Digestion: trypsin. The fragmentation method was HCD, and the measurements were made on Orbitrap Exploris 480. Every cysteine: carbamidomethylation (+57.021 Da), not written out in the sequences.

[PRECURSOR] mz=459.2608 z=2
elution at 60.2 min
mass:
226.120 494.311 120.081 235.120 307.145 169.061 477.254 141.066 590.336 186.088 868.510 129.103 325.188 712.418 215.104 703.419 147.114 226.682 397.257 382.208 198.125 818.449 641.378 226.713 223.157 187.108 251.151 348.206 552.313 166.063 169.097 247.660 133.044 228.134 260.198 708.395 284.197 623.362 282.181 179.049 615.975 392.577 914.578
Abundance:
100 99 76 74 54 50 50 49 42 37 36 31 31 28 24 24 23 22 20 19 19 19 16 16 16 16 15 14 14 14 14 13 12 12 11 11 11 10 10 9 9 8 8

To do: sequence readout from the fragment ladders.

Precursor m/z 459.2608 at 2+ works out to 916.507 Da neutral mass.

y ions read from the C-terminal end; the starting point is water plus a proton (19.018):
y1 147.114: +128.096 = K
y2 307.145: +160.031 = C(+57.02)
y4 477.254: +170.109 = tentatively A + V, or G + L/I, order unknown
y5 590.336: +113.082 = L/I
y6 703.419: +113.083 = L/I
y7 818.449: +115.030 = D
Final y -> MH+: 99.07 = V

These steps get as far as VDLL<170.109>CK, leaving the gaps open. L = Leu or Ile.

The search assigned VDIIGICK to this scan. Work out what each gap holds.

170.109 Da is GI, whose residues add up to 170.106.
Its calculated mass is 916.505 Da, and the precursor gives 916.507.

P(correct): 0.99
Explained peaks: 147.11 = y1; 307.15 = y2; 477.25 = y4; 590.34 = y5; 703.42 = y6; 818.45 = y7; 215.10 = b2; 129.10 = y1-H2O; 187.11 = a2; 284.20 = int(IIG); 133.04 = C(cam) immonium